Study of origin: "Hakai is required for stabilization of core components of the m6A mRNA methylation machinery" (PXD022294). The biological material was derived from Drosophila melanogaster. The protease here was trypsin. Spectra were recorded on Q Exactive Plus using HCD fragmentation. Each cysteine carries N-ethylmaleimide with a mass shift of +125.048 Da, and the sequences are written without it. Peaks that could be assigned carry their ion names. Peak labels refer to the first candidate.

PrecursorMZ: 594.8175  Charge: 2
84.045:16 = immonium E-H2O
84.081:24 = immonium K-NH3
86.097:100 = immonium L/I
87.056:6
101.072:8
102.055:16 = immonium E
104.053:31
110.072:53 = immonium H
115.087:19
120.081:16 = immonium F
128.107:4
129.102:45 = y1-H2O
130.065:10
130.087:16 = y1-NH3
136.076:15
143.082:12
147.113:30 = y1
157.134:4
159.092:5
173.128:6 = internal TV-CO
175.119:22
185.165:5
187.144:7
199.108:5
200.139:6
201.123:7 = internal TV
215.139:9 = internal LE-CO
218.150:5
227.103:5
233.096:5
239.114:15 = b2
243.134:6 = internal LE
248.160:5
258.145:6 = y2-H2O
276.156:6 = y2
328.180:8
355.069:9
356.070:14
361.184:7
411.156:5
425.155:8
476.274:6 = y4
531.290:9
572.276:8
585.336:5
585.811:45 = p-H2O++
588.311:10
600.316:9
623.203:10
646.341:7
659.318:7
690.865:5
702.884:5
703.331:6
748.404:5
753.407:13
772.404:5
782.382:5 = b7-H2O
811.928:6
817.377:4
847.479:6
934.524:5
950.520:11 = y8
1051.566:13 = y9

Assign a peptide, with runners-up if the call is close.
HTVDFISLEK - confident, 99%